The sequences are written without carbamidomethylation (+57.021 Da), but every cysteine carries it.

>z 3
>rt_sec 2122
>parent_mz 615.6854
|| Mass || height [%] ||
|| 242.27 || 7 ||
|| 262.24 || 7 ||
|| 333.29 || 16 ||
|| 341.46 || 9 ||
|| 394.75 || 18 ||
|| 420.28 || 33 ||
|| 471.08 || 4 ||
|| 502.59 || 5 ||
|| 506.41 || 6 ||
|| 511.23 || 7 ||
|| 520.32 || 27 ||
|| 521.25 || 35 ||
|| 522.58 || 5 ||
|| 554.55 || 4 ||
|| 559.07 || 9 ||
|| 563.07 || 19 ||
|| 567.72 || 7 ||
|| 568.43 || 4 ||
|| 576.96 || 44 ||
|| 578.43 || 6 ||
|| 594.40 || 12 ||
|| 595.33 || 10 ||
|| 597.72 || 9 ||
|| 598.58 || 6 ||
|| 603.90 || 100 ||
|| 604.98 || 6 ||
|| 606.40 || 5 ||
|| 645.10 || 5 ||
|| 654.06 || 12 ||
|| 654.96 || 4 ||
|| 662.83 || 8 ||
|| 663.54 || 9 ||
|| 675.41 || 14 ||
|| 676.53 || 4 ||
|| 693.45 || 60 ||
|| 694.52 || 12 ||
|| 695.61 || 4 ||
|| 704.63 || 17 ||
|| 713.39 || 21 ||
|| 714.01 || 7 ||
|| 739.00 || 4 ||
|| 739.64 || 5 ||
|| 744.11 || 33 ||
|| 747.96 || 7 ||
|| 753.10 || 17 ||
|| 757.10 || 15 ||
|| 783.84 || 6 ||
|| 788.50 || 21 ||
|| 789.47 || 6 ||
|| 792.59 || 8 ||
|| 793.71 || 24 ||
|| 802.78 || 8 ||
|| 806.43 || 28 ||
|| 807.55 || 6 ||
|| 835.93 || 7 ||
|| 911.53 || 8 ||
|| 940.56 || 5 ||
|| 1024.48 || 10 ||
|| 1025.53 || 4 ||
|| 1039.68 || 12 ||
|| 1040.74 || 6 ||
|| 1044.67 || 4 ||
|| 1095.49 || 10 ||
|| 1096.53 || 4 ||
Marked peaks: b2 242.27; y2 262.24; y3 333.29; y4 420.28; b9^2+ 471.08; b10^2+ or b5-NH3 520.32; y5 521.25; b11^2+ 576.96; b13-H2O^2+ 654.06; b13^2+ 662.83; y7-H2O 675.41; y7-H2O iso1 676.53; y7 693.45; y7 iso1 694.52; y14^2+ or b14-H2O^2+ 704.63; b14^2+ 713.39; b7 739.64; y15-H2O^2+ 744.11; b15-H2O^2+ 747.96; y15^2+ 753.10; b15^2+ 757.10; y8-H2O 788.50; b16^2+ 792.59; y16-H2O^2+ 793.71; y16^2+ 802.78; y8 806.43; y8 iso1 807.55; b17^2+ 835.93; b9 940.56; b10 1039.68; b10 iso1 1040.74
Shortlist:
  LKVPVTTSNVLATTSASR 99%
Molecular formula: C79H141N23O27
Theoretical neutral mass: 1844.0367 Da
Precursor mass error: -1.3 ppm
Matched intensity: 61%
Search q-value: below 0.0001
Order not fixed by the main ion series: L1-K2, P4-T7, S8-N9, A12-T13

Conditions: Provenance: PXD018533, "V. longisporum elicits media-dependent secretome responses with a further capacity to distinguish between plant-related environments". The origin of the sample is Verticillium longisporum. Supernatant proteins precipitated with TCA/acetone, separated by 12% SDS-PAGE, lanes cut into ten slices, in-gel trypsin digestion; C18 PepMap nano-LC with LTQ Velos Pro MS/MS; Proteome Discoverer Sequest/Mascot search, spectral counting. Sample conditions: strain: Vl43; material: culture supernatant (exoproteome); medium: simulated xylem medium; time: 4 days in test medium after 4 days pre-culture. The protein sample was treated with trypsin for digestion. These are CID spectra acquired on LTQ Orbitrap Velos. The fragment scans are low resolution (about ±0.5 m/z).